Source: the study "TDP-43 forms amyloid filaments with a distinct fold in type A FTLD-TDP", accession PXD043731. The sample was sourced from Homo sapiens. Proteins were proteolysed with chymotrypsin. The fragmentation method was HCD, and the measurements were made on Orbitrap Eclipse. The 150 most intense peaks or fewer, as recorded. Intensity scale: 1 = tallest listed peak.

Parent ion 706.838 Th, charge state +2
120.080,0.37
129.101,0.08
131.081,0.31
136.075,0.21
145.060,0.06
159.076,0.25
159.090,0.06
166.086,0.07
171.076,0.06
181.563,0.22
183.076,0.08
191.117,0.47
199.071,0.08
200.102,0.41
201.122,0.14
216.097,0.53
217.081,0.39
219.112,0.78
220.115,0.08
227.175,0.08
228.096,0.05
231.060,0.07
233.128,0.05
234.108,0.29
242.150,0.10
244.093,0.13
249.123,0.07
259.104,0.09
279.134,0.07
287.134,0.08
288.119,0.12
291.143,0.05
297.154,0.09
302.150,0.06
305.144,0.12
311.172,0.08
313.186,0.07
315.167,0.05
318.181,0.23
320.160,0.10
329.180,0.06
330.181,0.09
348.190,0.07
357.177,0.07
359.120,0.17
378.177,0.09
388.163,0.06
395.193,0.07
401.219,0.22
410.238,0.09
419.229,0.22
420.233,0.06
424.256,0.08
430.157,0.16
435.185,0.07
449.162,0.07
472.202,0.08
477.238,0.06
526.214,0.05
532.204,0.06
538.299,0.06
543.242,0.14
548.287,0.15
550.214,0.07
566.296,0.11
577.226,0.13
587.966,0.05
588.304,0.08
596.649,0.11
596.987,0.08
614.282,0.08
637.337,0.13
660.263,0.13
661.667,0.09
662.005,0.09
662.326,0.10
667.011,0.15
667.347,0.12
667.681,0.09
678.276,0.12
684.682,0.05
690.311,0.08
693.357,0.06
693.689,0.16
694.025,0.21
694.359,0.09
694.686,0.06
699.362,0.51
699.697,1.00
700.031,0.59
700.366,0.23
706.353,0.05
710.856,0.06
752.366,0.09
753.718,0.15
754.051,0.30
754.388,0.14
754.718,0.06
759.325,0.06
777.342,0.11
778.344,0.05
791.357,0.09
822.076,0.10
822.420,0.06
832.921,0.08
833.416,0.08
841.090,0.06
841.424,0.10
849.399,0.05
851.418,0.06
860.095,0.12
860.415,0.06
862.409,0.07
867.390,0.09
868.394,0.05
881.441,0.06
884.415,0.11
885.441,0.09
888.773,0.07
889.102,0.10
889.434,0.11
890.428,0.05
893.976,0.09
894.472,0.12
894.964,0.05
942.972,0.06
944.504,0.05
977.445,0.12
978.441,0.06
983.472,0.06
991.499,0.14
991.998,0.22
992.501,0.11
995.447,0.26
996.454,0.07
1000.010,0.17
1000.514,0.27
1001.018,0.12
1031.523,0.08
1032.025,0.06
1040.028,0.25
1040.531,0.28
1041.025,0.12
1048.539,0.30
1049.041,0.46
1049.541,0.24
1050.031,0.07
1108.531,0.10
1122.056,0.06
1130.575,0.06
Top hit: AFVTFADDQIAQS 99%
Mods: none
Explained intensity: 31%
Backbone bonds with an ion: 10 of 12
Protein: TAR DNA-binding protein 43 (TARDBP, Q13148)
Taxon: Homo sapiens
Neutral mass: 1411.661 Da
Termini: one end was not made by the enzyme
Order not shown by the fragments: A1-F2, Q12-S13
Peak labels: 120.080 (Imm-F), 191.117 (a2), 216.097 (y2-H2O), 217.081 (y2-NH3), 219.112 (b2), 220.115 (b2 isotope), 234.108 (y2), 287.134 (y3-H2O), 288.119 (y3-NH3), 302.150 (TFA-H2O internal), 305.144 (y3), 313.186 (QIA internal), 318.181 (b3), 320.160 (TFA internal), 330.181 (FVT-H2O internal), 348.190 (FVT internal), 357.177 (DQI internal), 359.120 (DDQ internal), 401.219 (b4-H2O), 419.229 (b4), 420.233 (b4 isotope), 430.157 (ADDQ internal), 435.185 (TFAD internal), 472.202 (DDQI internal), 538.299 (a5), 548.287 (b5-H2O), 566.296 (b5), 637.337 (b6), 752.366 (b7), 759.325 (y7-NH3), 867.390 (b8), 868.394 (b8 isotope), 977.445 (b9-H2O), 978.441 (b9-H2O isotope), 995.447 (b9), 996.454 (b9 isotope), 1108.531 (b10)